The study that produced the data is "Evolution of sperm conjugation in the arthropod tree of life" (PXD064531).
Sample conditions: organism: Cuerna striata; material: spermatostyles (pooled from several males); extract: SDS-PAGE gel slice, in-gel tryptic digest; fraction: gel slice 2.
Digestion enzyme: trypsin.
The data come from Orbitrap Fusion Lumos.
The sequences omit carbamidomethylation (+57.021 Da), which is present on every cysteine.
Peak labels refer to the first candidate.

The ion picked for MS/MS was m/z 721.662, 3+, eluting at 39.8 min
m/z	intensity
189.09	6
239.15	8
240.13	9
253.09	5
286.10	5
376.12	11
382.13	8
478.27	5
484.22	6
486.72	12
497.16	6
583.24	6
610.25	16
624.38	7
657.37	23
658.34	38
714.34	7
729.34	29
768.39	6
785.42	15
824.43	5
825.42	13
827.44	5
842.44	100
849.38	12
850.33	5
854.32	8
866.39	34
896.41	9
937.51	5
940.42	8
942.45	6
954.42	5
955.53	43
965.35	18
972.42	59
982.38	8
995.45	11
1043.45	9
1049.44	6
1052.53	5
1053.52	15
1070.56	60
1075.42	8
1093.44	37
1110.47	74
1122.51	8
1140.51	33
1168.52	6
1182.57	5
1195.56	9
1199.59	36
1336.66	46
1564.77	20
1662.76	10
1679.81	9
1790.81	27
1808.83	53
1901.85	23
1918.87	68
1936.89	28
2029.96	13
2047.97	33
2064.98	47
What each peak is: 940.42 is y8; 1053.52 is y9; 1168.52 is y10; 1662.76 is y14; 729.34 is b6; 866.39 is b7; 995.45 is b8; 1110.47 is b9; 657.37 is y6-H3PO4; 785.42 is y7-H3PO4; 842.44 is y8-H3PO4; 955.53 is y9-H3PO4; 478.27 is y9-H3PO4++; 1070.56 is y10-H3PO4; 1199.59 is y11-H3PO4; 1336.66 is y12-H3PO4; 1564.77 is y14-H3PO4; 1679.81 is y15-H3PO4; 1808.83 is y16-H3PO4; 1936.89 is y17-H3PO4; 239.15 is b2-H2O; 240.13 is b2-NH3; 849.38 is b7-NH3; 1093.44 is b9-NH3; 1918.87 is b17-H3PO4; 253.09 is int. DH; 382.13 is int. DHE; 497.16 is int. DHED
Ranked matches: {"KQEDIDHEDIGQGVRES(ph)K": 0.95}
Mods: phosphorylation on S17
Molecular formula: C85H140N27O37P
Theoretical neutral mass: 2161.9641 Da
Cleavages seen: 6 of 17
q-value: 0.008
Observed mass: 2161.964 Da
Residues whose order the peaks leave open: K1-D4, I5-D6, G11-K18